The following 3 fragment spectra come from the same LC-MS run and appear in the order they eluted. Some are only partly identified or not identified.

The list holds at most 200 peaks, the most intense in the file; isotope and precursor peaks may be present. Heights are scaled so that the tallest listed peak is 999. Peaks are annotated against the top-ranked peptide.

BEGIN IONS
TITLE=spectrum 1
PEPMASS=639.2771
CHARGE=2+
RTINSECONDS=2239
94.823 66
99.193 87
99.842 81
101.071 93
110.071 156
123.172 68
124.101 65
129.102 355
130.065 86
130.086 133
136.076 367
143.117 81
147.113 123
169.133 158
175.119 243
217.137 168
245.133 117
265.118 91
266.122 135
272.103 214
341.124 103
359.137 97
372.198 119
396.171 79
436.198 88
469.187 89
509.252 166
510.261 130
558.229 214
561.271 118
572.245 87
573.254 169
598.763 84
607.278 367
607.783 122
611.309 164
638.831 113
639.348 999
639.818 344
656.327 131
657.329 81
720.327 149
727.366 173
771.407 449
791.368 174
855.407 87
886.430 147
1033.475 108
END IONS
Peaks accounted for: 607.278 precursor-CH4SO^2; 175.119 y1; 272.103 b2; 558.229 b5; 791.368 y6; 727.366 y6-CH4SO; 573.254 y4; 110.071 imm(H); 720.327 y5; 656.327 y5-CH4SO; 607.783 precursor-CH4SO^2+i; 372.198 y3-CH4SO; 341.124 b3-H2O; 359.137 b3; 101.071 imm(Q); 469.187 b4-H2O; 436.198 y3; 657.329 y5-CH4SO+i
Match: (fo)-WGSQAFHNM(ox)R, highly likely, 90%
Monoisotopic mass: 1276.5407 Da

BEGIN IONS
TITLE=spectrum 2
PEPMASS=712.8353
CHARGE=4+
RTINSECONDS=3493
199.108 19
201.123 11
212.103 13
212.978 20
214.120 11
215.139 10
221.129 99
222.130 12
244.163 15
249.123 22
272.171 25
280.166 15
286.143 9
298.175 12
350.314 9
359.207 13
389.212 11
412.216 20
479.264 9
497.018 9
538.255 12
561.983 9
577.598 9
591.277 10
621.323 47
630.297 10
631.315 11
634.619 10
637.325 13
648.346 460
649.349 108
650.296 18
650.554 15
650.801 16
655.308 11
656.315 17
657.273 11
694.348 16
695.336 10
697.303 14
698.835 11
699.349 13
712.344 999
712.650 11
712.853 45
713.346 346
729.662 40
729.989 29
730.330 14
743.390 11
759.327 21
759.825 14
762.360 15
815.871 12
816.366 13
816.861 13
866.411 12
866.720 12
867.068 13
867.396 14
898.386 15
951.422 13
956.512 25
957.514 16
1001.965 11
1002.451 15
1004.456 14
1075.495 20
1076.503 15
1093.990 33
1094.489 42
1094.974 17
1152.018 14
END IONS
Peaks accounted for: none
Match: no confident match

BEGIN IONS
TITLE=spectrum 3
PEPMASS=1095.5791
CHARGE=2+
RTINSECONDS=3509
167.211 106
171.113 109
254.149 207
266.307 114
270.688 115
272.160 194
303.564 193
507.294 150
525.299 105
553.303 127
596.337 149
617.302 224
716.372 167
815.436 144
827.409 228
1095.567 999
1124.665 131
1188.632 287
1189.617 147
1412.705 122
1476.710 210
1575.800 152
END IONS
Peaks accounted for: 1188.632 y10; 617.302 y5; 1476.710 y12; 254.149 b3-H2O; 272.160 b3; 716.372 y6; 1575.800 y13; 596.337 b7-H2O; 815.436 y7; 553.303 y5-CH4SO; 171.113 b2; 525.299 b6-H2O
Match: AVTIASAVNC(pam)PLYVVHVM(ox)SK as its M+1 isotope, highly likely, 90%
Monoisotopic mass: 2188.1384 Da

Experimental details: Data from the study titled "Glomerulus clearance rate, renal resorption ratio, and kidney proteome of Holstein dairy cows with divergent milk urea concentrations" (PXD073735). Organism of origin: Bos taurus. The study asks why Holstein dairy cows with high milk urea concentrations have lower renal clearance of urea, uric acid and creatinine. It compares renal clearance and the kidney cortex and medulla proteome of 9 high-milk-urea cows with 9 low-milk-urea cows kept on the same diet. Sample details: strain: German Holstein; material: kidney cortex and medulla; medium: total mixed ration, 15% crude protein. Proteolysis was carried out with trypsin. Data were collected on Q Exactive HF.